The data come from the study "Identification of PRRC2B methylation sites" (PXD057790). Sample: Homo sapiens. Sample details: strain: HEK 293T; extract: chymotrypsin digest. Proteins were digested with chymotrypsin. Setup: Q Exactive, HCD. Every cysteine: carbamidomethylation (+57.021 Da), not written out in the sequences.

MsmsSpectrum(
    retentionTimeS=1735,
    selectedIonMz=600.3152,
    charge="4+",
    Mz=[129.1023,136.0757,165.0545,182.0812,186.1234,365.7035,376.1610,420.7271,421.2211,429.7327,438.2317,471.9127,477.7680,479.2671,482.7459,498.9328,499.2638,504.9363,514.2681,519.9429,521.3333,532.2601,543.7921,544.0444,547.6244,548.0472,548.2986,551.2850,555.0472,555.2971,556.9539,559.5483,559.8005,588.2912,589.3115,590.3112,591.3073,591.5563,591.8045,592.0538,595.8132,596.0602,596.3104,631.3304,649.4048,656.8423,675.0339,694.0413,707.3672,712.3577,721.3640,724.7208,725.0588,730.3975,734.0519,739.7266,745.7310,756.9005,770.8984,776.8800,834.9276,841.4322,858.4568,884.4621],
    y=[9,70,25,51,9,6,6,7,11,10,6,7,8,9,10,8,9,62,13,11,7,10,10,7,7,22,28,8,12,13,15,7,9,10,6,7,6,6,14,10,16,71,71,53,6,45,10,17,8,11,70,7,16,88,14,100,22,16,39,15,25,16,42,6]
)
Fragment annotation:
136.0757	immonium Y
182.0812	y1
186.1234	a2
365.7035	y6(2+)
376.1610	y3
421.2211	y7-NH3(2+)
429.7327	y7(2+)
438.2317	b11(3+)
477.7680	b8(2+)
479.2671	y8(2+)
514.2681	b13(3+)
532.2601	y4
543.7921	y9(2+)
556.9539	b14(3+)
588.2912	b5
595.8132	parent-H2O(4+)
596.0602	parent-NH3(4+)
596.3104	parent-NH3(4+)+i
631.3304	y5
656.8423	b11(2+)
675.0339	b17(3+)
694.0413	b18(3+)
712.3577	b12-H2O(2+)
721.3640	b12(2+)
730.3975	y6
739.7266	b19(3+)
770.8984	b13(2+)
834.9276	b14(2+)
841.4322	y7-NH3
858.4568	y7
884.4621	b15(2+)
Assignment: NVRSMPIRKDDEVQVVRGHY
Confidence in the match: 99%
Other candidates: none
Theoretical neutral mass: 2397.2335 Da | Cleavages seen: 11 of 19